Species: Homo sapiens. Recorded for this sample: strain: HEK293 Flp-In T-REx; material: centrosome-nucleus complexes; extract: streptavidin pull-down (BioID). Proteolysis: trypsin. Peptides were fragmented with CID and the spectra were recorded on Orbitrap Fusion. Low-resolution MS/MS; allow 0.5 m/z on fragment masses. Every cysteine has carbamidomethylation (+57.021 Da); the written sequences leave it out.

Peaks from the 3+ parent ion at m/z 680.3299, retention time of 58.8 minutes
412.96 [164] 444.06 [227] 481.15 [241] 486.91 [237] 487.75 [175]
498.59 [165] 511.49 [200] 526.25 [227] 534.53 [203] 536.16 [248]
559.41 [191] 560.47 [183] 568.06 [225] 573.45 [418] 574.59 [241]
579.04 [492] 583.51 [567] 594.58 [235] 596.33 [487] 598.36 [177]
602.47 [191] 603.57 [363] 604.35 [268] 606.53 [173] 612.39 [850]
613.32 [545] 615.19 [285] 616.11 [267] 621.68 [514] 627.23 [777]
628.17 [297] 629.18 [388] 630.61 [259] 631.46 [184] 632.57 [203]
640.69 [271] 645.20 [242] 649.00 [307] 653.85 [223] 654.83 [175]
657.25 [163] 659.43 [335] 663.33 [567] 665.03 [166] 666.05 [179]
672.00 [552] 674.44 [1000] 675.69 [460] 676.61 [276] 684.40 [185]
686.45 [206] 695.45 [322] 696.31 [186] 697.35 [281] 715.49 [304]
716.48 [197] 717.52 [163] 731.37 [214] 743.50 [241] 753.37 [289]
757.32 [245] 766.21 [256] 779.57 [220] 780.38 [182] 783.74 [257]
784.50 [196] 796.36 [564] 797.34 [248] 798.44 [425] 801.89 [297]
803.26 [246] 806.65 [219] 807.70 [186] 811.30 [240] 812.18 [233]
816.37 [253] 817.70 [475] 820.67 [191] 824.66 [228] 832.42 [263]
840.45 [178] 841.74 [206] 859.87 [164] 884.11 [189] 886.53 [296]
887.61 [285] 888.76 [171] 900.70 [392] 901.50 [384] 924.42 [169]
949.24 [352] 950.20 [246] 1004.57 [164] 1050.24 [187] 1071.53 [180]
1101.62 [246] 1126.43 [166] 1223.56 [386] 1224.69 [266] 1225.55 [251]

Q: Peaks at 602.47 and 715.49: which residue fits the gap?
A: The observed gap, 113.02, agrees with the residue mass of leucine or isoleucine (L/I), 113.08.

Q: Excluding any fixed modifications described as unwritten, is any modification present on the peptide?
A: The answer is no.

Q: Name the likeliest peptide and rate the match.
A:
1. AAPPPPALTPDSQTVDSSCK, probability 0.99

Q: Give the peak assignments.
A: y5 at 596.33, y6 at 695.45, y7 at 796.36, y8 at 924.42, y11 at 1223.56, y11^2+ at 612.39, y17^2+ at 900.70, y18^2+ at 949.24, b7 at 602.47, b8 at 715.49, precursor-18^3+ at 674.44, y6 iso1 at 696.31, y7 iso1 at 797.34, y11 iso1 at 1224.69

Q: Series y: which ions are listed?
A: y5, y6, y7, y8, y11, y17 and y18.